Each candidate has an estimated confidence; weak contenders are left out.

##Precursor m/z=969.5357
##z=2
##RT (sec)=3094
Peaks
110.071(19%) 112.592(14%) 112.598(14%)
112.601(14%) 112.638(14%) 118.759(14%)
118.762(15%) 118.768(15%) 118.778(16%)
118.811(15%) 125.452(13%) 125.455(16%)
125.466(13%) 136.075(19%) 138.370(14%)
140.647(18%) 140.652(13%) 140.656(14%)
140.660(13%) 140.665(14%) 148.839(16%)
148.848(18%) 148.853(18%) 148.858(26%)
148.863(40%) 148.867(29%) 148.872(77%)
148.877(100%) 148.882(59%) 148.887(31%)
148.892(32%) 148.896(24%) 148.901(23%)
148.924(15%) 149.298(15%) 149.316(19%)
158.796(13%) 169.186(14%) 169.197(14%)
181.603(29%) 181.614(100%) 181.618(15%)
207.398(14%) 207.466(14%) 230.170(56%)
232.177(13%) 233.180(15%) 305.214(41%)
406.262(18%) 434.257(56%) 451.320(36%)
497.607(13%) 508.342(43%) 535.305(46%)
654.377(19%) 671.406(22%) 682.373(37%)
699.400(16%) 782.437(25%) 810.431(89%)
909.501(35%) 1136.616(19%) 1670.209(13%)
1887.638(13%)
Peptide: [TMTpro]-ETFQVLNMYGK[TMTpro]
Confidence in the match: 99%
Calculated monoisotopic mass: 1937.0578 Da
Explained intensity: 29%
Organism: Homo sapiens
Order not shown by the fragments: L6-M8
Fragment ions: 136.075 (Y immonium) | 305.214 (whole tag) | 406.262 (a1) | 434.257 (b1) | 451.320 (y1) | 508.342 (y2) | 535.305 (b2) | 654.377 (a3) | 671.406 (y3) | 682.373 (b3) | 782.437 (a4) | 810.431 (b4) | 909.501 (b5)

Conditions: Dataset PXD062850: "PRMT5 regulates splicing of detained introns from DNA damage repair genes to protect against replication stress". Organism(s): Homo sapiens. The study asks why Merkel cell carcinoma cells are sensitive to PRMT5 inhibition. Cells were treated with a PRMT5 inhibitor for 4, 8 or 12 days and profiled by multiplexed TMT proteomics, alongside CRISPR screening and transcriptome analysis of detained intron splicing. Urea lysis, reduction and alkylation, chloroform-methanol precipitation, LysC/trypsin digestion, TMT labelling, basic pH reversed-phase fractionation (96 concatenated to 24, 12 analysed), LC-MS/MS on Orbitrap Eclipse. Sample details: material: Merkel cell carcinoma cells. The digesting enzyme was trypsin. Mass spectrometer: Orbitrap Eclipse. Fragmentation method: HCD.